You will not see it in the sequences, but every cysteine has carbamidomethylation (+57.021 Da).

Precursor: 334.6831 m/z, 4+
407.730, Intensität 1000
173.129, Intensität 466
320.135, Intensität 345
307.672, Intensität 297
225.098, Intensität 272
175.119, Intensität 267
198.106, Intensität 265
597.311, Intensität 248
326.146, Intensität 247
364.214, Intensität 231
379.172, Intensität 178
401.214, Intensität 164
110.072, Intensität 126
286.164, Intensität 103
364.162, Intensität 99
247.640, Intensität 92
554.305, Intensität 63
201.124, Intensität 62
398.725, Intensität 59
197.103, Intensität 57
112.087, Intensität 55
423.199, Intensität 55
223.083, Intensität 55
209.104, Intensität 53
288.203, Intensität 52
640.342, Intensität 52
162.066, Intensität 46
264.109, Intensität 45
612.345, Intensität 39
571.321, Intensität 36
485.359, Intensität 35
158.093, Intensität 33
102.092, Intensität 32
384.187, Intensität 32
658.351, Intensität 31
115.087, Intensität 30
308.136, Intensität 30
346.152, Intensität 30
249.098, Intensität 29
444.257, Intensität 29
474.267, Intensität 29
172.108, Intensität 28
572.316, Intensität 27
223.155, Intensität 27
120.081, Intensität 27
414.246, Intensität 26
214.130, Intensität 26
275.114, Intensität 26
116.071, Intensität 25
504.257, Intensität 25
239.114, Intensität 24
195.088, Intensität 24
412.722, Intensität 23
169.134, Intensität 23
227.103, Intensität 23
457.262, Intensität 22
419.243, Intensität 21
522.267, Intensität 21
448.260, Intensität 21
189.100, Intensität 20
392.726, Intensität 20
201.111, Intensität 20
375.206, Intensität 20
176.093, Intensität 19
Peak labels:
* 175.119 = y1
* 401.214 = y3
* 201.111 = y3++
* 307.672 = y5++
* 364.214 = y6++
* 407.730 = y7++
* 457.262 = y8++
* 225.098 = b2
* 326.146 = b3
* 423.199 = b4
* 522.267 = b5
* 158.093 = y1-NH3
* 384.187 = y3-NH3
* 597.311 = y5-NH3
* 398.725 = y7-H2O++
* 448.260 = y8-H2O++
* 308.136 = b3-H2O
* 504.257 = b5-H2O
* 197.103 = a2
* 173.129 = internal SL-CO
* 201.124 = internal SL
* 214.130 = internal GR
* 227.103 = internal PE
* 239.114 = internal HT
* 414.246 = internal SLGR
* 110.072 = Imm-H
* 112.087 = Imm-R-NH3
Best match: SHTPVSLGRPER
How sure: confident, 99%
Elemental formula: C56H94N20O18 | Share of listed intensity explained: 65% | Backbone bonds with an ion: 8 of 11 | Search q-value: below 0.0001 | Residues the ladder does not order: S1-H2, G8-R9, P10-E11

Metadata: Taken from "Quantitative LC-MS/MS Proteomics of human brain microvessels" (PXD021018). Species sampled: Homo sapiens. Sample conditions: material: brain microvessels; extract: tryptic peptides (FASP). Protein cleavage by trypsin. Fragmentation by HCD; spectra measured on Q Exactive HF.